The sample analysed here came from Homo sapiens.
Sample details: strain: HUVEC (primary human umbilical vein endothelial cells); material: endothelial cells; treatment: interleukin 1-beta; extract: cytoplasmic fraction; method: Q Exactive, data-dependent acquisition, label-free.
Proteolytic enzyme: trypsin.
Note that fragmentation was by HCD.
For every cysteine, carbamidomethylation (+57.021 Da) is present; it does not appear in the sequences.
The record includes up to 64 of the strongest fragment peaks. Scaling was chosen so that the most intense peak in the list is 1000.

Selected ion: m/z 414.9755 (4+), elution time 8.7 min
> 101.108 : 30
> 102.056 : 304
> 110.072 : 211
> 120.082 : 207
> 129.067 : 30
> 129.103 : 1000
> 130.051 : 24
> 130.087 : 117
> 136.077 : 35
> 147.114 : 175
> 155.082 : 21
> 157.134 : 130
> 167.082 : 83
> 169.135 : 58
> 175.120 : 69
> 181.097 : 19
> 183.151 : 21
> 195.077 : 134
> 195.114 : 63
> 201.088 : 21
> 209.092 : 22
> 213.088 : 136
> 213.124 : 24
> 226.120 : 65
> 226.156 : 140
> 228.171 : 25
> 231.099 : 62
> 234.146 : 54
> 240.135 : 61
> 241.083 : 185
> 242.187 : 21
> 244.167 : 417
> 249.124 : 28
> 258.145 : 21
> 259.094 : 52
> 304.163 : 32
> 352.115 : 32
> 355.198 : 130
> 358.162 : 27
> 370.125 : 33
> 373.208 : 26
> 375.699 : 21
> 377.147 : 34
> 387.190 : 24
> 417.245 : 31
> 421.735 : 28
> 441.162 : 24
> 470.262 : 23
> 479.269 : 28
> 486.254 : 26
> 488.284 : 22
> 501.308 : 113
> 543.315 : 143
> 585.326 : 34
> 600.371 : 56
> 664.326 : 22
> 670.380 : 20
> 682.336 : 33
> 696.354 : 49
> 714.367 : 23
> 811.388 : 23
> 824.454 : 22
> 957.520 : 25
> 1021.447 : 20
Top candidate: EEEAIKEEVVKEPK - firm
Modified residues: none
Elemental formula: C72H121N17O27
Calculated monoisotopic mass: 1655.8618 Da
Mass error: +6.7 ppm
Cleavages seen: 8 of 13
Protein: Cell cycle and apoptosis regulator protein 2 (CCAR2, Q8N163)
Organism: Homo sapiens
Interpreted peaks:
101.108 K immonium
102.056 a(1)
129.103 y(1)-18
130.087 y(1)-17
147.114 y(1)
226.156 y(2)-18
231.099 a(2)
241.083 b(2)-18
244.167 y(2)
259.094 b(2)
355.198 y(3)-18
358.162 int. EEV
370.125 b(3)-18
373.208 y(3)
387.190 int. KEE
441.162 b(4)-18
470.262 y(8)-18^2
479.269 y(8)^2
501.308 y(4)
543.315 y(9)^2
600.371 y(5)
682.336 b(6)-18
811.388 b(7)-18
957.520 y(8)